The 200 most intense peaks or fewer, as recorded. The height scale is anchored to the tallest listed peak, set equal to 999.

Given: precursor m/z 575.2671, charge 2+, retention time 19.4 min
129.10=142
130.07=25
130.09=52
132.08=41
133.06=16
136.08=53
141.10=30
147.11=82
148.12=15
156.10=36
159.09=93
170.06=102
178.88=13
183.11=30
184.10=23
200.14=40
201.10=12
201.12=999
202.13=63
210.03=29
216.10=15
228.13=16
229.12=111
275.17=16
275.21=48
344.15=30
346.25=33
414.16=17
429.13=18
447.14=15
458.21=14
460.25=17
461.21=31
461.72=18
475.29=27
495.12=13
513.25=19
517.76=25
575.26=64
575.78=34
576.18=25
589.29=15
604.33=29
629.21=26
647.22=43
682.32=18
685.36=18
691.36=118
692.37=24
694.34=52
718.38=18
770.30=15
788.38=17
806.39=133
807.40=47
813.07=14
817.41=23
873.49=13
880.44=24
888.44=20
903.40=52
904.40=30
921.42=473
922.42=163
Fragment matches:
129.10	y1-H2O
130.09	y1-NH3
147.11	y1
148.12	y1 13C
200.14	int. AK
201.12	a2
202.13	a2 13C
229.12	b2
275.21	y2
344.15	b3
346.25	y3
447.14	int. DDSE
461.21	y8²⁺
475.29	y4
517.76	y9²⁺
575.26	p²⁺
604.33	y5
691.36	y6
692.37	y6 13C
788.38	y7-H2O
806.39	y7
807.40	y7 13C
903.40	y8-H2O
904.40	y8-H2O 13C
921.42	y8
922.42	y8 13C
Leading candidate: DIDDSEEAKK
Confidence: 99%
Chemical formula: C46H76N12O22
Precursor mass error: -0.1 ppm
Termini: one end was not made by the enzyme
Stretches of unproven order: none

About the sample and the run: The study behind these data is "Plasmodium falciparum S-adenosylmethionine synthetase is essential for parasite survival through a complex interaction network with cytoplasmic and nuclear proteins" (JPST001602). Sample conditions: organism: Plasmodium falciparum; strain: NF54; extract: streptavidin pull-down of biotinylated proteins; method: nanoLC-MS/MS Orbitrap Exploris 480 DDA positive mode. Protease: trypsin. Fragmentation method: HCD.